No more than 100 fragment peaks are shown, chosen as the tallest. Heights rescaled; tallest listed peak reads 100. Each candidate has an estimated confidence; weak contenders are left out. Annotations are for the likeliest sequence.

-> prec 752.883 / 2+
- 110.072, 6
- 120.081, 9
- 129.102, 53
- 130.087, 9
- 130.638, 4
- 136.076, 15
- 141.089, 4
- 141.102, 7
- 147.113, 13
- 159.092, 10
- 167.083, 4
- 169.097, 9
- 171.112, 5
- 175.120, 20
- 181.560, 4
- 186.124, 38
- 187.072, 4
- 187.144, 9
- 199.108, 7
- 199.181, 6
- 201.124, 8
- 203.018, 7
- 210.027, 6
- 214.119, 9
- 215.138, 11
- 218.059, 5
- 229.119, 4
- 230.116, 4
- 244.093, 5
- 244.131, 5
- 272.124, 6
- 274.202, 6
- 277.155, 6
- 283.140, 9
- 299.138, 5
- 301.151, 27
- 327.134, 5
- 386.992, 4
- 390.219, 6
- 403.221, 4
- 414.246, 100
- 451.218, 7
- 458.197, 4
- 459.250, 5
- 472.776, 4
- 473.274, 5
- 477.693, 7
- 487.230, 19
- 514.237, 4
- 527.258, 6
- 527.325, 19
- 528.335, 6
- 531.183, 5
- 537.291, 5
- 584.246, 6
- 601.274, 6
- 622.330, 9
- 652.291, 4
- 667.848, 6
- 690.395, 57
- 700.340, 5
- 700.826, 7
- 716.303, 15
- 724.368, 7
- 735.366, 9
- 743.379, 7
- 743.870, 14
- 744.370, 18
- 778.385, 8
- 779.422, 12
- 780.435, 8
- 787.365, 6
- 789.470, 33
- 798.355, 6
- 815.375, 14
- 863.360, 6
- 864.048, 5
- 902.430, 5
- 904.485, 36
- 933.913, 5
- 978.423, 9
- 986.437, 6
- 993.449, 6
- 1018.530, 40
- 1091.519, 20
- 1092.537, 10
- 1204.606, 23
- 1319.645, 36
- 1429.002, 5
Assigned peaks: y1 +R (175.120), y4 +PAA (414.246), y5 +I (527.325), y6 +Y (690.395), y7 +V (789.470), y8 +D (904.485), y9 +N (1018.530), y10 +W (1204.606), y11 +D (1319.645), y12++ +K (724.368), b2 +GK (186.124), b3 +D (301.151), b4 +W (487.230), b5 +N (601.274), b6 +D (716.303), b7 +V (815.375), b8 +Y (978.423), b9 +I (1091.519), b2-NH3 (169.097), b3-H2O (283.140), b5-NH3 (584.246), b7-NH3 (798.355), prec-H2O++ (743.870), prec-NH3++ (744.370), KD internal (244.131), YI internal (277.155), VYIP internal (473.274), DWND internal (531.183), immonium Y (136.076), immonium W (159.092)
ID: GKDWNDVYIPAAR - confident
PTMs: none | Calculated mass: 1503.7470 Da | Share of listed intensity explained: 60% | Bond coverage: 10 of 12 | From protein: Tag-18 (WBGene00097050, A0A2A6BDI6) | Protein's organism: Pristionchus pacificus | Neutral mass: 1503.751 Da | Order not shown by the fragments: P10-A12

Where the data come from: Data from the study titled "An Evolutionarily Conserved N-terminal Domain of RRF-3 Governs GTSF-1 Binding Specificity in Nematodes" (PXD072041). Species listed for the study: Caenorhabditis briggsae and Pristionchus pacificus. Recorded for this sample: material: whole animals (gravid adults); genotype: wild type; treatment: IgG control (rabbit IgG); time: adult; extract: immunoprecipitation. The peptides result from digestion with trypsin. Mass spectrometer Q Exactive Plus, fragmentation HCD.